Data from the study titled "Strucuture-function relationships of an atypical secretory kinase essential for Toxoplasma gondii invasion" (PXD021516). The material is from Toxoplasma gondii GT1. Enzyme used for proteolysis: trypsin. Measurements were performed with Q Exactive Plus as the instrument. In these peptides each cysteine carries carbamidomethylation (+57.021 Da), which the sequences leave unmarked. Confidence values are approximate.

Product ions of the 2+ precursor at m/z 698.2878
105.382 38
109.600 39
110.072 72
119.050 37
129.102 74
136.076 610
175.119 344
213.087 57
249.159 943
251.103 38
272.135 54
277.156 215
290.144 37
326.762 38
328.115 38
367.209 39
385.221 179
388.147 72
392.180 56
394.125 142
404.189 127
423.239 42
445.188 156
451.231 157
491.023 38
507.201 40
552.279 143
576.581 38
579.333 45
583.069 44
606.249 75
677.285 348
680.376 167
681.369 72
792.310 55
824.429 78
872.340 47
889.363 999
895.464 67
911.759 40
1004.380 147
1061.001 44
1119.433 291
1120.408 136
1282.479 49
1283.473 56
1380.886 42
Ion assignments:
m/z 175.119: y1
m/z 290.144: y2
m/z 404.189: y3
m/z 606.249: y5
m/z 677.285: y6
m/z 792.310: y7
m/z 889.363: y8
m/z 445.188: y8(2+)
m/z 1004.380: y9
m/z 1119.433: y10
m/z 1282.479: y11
m/z 277.156: b2
m/z 392.180: b3
m/z 507.201: b4
m/z 272.135: y2-H2O
m/z 388.147: y7-NH3(2+)
m/z 872.340: y8-NH3
m/z 249.159: a2
m/z 213.087: int(DP)
m/z 328.115: int(DDP)
m/z 394.125: int(YDD)
m/z 136.076: imm(Y)
m/z 1283.473: y11+i
Peptide candidates: {"IYDDPDASDNDR": "99%"}
PTMs: none
Mass error: +1.7 ppm
Cleavages seen: 10 of 11
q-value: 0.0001
Protein: Fumarate hydratase (TGGT1_267330, S7VVH4)
Residues the ladder does not order: S8-D9